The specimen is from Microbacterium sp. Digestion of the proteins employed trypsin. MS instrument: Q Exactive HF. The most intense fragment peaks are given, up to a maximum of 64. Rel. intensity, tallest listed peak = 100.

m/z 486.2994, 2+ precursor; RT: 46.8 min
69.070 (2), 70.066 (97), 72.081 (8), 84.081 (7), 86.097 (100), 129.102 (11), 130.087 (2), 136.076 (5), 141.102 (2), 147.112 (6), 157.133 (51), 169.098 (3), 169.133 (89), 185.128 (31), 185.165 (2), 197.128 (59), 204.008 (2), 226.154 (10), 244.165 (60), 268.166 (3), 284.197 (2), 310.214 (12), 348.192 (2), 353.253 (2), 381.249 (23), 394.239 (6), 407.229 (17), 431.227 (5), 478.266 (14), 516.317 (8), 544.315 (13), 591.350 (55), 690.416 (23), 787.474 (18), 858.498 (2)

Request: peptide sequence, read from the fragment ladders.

The precursor m/z of 486.2994 at charge 2+ translates to a neutral mass of 970.584 Da.

y series, C-terminal residue first, counted from water plus a proton (19.018):
y1 147.112: +128.094 = K
y2 244.165: +97.053 = P
y3 407.229: +163.064 = Y
y4 478.266: +71.037 = A
y5 591.350: +113.084 = L/I
y6 690.416: +99.066 = V
y7 787.474: +97.058 = P
Step from the final y ion to the whole peptide (MH+): 184.12 = maybe A + L/I; order not shown

b ions: N-terminus first, starting mass one proton (1.007):
b2 185.128: +184.121 = maybe A + L/I; order not shown
b4 381.249: +196.121 = maybe P + V; order not shown

So far the sequence reads {184.121}PVLAYPK, with masses in place of the unread parts. Leu and Ile weigh the same, so both are written L.

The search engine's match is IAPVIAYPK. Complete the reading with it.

Gap 184.121 -> IA (184.121)
Its calculated mass is 970.585 Da, and the precursor gives 970.584.

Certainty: confident
Annotation: 70.066 Imm-P; 72.081 Imm-V; 84.081 Imm-K-NH3; 86.097 Imm-L/I; 129.102 y1-H2O; 130.087 y1-NH3; 136.076 Imm-Y; 141.102 int(AP-CO); 147.112 y1; 157.133 a2; 169.098 int(AP); 169.133 int(PV-CO); 185.128 b2; 197.128 int(PV); 226.154 y2-H2O; 244.165 y2; 268.166 int(APV); 284.197 int(VIA); 310.214 int(PVI); 348.192 int(IAY); 353.253 a4; 381.249 b4; 394.239 y7++; 407.229 y3; 478.266 y4; 544.315 int(PVIAY); 591.350 y5; 690.416 y6; 787.474 y7